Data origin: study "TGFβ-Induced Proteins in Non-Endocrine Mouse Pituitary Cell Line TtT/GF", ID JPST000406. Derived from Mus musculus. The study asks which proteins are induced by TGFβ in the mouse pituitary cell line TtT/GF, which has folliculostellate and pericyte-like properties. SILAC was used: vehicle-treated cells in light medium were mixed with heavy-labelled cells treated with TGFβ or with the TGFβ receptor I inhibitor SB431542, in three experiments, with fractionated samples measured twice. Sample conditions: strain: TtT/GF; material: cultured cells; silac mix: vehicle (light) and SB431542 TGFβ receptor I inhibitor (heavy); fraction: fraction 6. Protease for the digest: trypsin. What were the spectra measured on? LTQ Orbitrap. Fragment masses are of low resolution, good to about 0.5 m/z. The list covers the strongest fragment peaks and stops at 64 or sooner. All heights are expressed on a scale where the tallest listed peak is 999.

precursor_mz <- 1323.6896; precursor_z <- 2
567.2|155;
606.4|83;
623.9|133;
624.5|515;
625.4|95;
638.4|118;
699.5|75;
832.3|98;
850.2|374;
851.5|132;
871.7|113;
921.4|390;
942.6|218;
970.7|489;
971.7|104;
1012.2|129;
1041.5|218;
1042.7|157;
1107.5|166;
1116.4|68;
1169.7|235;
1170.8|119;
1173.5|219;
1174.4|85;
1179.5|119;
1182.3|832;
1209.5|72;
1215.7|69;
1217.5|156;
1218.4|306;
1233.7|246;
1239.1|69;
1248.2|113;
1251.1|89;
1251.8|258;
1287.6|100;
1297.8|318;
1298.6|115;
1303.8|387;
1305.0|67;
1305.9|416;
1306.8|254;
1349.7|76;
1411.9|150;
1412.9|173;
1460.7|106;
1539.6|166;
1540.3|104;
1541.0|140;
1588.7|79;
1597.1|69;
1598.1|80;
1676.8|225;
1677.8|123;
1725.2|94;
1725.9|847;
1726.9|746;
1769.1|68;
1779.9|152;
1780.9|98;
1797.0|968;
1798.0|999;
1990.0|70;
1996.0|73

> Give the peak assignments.
- 624.5: y5
- 850.2: y7 +PE
- 921.4: y8 +A
- 1107.5: y10 +GE
- 1349.7: y12 +NQ
- 1676.8: y15 +AQQ
- 699.5: b6
- 871.7: b8 +TA
- 970.7: b9 +V
- 1041.5: b10 +A
- 1169.7: b11 +Q
- 1297.8: b12 +Q
- 1411.9: b13 +N
- 1597.1: b15 +QG
- 1725.9: b16 +E
- 1797.0: b17 +A
- 1012.2: b19(2+) +PE
- 1182.3: b22(2+) +PQD
- 606.4: y5-H2O
- 832.3: y7-H2O
- 1460.7: y13-NH3
- 1588.7: y14-NH3
- 1779.9: b17-NH3
- 942.6: a9
- 1769.1: a17
- 1217.5: y11-H2O or y22(2+)
- 625.4: y5+i
- 971.7: b9+i
- 1042.7: b10+i
- 1170.8: b11+i
- 1298.6: b12+i
- 1598.1: b15+i
- 1677.8: y15+i
- 1726.9: b16+i
- 1780.9: b17-NH3+i
- 1798.0: b17+i

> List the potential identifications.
{"VLR[+6.0201]PQVTAVAQQNQGEAPEPQDMK[+6.0201]": 0.99}

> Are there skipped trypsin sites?
None were missed.

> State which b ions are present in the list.
b6, b8, b9, b10, b11, b12, b13, b15, b16, b17, b19 and b22.